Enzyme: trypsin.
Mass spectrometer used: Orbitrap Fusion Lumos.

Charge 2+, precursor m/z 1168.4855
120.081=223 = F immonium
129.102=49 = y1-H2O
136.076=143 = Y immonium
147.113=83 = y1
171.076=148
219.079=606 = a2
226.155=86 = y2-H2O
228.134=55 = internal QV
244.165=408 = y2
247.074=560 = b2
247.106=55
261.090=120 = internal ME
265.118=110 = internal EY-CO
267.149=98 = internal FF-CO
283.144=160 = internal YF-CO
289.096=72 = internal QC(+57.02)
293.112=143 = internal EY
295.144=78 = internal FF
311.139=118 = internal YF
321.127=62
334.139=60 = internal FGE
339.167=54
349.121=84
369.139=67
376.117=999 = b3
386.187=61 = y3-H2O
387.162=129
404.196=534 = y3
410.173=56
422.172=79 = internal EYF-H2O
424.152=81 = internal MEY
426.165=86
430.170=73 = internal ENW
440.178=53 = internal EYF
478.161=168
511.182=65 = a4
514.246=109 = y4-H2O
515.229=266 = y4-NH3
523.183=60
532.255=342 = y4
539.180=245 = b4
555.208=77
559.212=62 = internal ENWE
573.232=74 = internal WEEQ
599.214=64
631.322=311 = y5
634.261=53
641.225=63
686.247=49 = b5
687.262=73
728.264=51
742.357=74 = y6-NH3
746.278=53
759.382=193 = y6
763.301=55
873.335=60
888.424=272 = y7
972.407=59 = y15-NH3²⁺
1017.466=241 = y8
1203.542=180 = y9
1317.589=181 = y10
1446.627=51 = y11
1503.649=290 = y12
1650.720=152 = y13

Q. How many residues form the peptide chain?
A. It contains 18 residues.

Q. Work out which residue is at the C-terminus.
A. Lysine [K].

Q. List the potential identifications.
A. DMEYFFGENWEEQVQC(+57.02)PK
P(correct): 99%
Also possible: n/a

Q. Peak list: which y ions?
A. y1, y2, y3, y4, y5, y6, y7, y8, y9, y10, y11, y12 and y13.

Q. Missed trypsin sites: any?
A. No missed sites.

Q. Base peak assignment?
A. The ion at m/z 376.117 is b3, corresponding to the first 3 residues (DME), charge 1+.

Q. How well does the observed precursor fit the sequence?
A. Error in ppm: +0.1 (calculated m/z 1168.4854).